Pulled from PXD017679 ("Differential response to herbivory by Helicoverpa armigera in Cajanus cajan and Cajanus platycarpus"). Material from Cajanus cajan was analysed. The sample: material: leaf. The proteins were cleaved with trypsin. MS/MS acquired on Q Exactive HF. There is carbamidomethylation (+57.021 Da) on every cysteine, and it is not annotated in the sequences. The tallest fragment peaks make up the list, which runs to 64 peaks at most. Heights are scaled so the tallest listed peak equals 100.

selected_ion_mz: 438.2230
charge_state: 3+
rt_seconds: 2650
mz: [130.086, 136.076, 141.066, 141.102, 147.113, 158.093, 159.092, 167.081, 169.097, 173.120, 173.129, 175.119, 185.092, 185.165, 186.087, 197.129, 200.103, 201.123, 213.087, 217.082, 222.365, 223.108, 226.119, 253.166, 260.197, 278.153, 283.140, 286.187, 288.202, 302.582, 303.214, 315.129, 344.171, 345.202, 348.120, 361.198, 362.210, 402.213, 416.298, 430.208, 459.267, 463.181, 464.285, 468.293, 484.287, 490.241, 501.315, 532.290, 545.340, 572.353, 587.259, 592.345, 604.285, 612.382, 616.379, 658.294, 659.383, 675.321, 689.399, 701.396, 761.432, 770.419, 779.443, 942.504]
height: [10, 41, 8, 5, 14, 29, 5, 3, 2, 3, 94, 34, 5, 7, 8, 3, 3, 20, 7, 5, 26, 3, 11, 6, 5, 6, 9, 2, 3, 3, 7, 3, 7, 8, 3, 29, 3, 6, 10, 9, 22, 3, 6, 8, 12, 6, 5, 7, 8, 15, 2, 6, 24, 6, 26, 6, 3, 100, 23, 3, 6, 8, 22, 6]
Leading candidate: APDSYYAELKR
Reliability: high
PTMs: none | Elemental formula: C59H89N15O19 | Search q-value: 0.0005 | Protein: Aminotransferase ybdL (KK1_001388, A0A151SKA8) | Position in protein: 295-305 | Taxon: Cajanus cajan | Precursor neutral mass: 1311.647 Da
Peaks accounted for: 136.076 = immonium Y; 141.102 = a2+; 158.093 = y1-NH3+; 169.097 = b2+; 175.119 = y1+; 286.187 = y2-NH3+; 303.214 = y2+; 416.298 = y3+; 463.181 = internal PDSY; 545.340 = y4+; 616.379 = y5+; 761.432 = y6-H2O+; 779.443 = y6+; 942.504 = y7+